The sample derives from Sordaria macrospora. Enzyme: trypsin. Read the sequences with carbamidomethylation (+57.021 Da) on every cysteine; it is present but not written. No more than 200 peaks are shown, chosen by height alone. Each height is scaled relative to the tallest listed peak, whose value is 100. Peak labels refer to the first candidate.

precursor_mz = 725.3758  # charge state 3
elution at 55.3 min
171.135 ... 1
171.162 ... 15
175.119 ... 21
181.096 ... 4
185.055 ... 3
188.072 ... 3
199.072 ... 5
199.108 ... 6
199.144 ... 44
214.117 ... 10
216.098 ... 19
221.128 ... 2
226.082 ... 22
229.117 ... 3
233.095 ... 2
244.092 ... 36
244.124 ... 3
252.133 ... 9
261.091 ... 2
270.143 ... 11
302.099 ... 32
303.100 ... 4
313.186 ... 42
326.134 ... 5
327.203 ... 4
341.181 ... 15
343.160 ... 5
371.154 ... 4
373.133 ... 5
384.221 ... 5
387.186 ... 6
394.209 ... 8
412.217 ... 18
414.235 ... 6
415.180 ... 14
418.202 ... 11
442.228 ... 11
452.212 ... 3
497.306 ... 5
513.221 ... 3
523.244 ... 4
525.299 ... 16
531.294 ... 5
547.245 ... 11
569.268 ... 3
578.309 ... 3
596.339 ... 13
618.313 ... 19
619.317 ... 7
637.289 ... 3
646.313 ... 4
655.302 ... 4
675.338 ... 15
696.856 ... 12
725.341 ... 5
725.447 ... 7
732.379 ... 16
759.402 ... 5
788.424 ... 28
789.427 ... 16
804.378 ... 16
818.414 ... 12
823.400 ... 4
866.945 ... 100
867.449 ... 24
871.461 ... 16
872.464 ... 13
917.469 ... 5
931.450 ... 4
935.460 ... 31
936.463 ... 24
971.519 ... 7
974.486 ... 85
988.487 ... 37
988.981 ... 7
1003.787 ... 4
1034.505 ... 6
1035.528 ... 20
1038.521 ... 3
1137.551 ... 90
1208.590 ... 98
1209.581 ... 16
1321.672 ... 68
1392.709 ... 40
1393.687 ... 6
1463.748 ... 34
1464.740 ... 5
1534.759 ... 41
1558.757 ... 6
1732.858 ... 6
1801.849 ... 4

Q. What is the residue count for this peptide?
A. 20 amino acid residues.

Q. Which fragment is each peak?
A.
175.119 y1
418.202 y3
547.245 y4
675.338 y5
804.378 y6
917.469 y7
974.486 y8
1137.551 y9
1208.590 y10
1321.672 y11
1392.709 y12
696.856 y12^2+
1463.748 y13
732.379 y13^2+
1534.759 y14
818.414 y15^2+
1732.858 y16
866.945 y16^2+
988.487 y18^2+
199.144 b2
313.186 b3
442.228 b4
414.235 a4
181.096 int(PT-H2O)
199.108 int(PT)
214.117 int(VN)
216.098 int(NE-CO)
226.082 int(NE-H2O)
244.092 int(NE)
252.133 int(PTA-H2O)
270.143 int(PTA)
327.203 int(AAAL)
341.181 int(PTAA)
343.160 int(VNE)
373.133 int(EQD)
387.186 int(EKE)
412.217 int(PTAAA)
525.299 int(PTAAAL)
867.449 y16^2+ iso1
988.981 y18^2+ iso1
1464.740 y13 iso1

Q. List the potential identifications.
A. VVNEPTAAALAYGLEKEQDR - 99%
Likely interfering peptide: DADLVM(+15.99)GLSGEAVR (2+, m/z 724.86): b3 302.099, b4 415.180, y8 788.424, y9 935.460